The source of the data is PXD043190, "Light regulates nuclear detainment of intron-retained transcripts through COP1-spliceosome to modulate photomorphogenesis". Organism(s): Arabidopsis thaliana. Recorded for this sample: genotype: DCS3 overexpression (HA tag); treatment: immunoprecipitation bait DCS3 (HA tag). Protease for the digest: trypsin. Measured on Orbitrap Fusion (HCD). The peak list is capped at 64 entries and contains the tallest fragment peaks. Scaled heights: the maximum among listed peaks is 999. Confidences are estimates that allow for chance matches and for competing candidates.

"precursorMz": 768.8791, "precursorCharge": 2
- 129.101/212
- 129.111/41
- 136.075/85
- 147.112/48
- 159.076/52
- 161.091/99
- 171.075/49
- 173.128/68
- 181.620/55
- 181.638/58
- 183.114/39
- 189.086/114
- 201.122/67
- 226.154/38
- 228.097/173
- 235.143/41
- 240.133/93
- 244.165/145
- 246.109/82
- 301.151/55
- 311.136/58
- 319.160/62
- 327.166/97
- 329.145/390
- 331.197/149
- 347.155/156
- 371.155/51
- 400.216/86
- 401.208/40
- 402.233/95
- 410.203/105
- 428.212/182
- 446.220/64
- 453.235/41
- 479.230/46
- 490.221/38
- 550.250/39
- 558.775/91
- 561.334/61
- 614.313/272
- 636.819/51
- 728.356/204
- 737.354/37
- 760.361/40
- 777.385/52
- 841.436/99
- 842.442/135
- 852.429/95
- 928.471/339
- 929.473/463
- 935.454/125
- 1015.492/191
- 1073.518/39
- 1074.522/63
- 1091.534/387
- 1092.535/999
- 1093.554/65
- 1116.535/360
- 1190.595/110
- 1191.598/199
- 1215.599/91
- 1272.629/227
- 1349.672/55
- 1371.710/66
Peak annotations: y1-H2O = 129.10 | Imm-Y = 136.08 | y1 = 147.11 | int. GT = 159.08 | a2 = 161.09 | b2-H2O = 171.08 | int. TV-CO = 173.13 | int. TV-H2O = 183.11 | b2 = 189.09 | int. TV = 201.12 | y2-H2O = 226.15 | b3-H2O = 228.10 | y2 = 244.17 | b3 = 246.11 | a4 = 319.16 | b4-H2O = 329.15 | y3 = 331.20 | b4 = 347.16 | int. PDAS = 371.16 | y4 = 402.23 | b5-H2O = 428.21 | b5 = 446.22 | y6 = 614.31 | y7 = 728.36 | p-NH3^2+ = 760.36 | y8 = 841.44 | y9 = 928.47 | y10-H2O = 1073.52 | y10 = 1091.53 | y11 = 1190.60
Likeliest peptide: TSGTVYSLNPDASPK (prob. 99%)
Elemental formula: C66H105N17O25; Monoisotopic mass: 1535.7468 Da; Precursor error: -2.0 ppm; Measured neutral mass: 1535.744 Da; Residues whose order the peaks leave open: T1-S2, P10-D11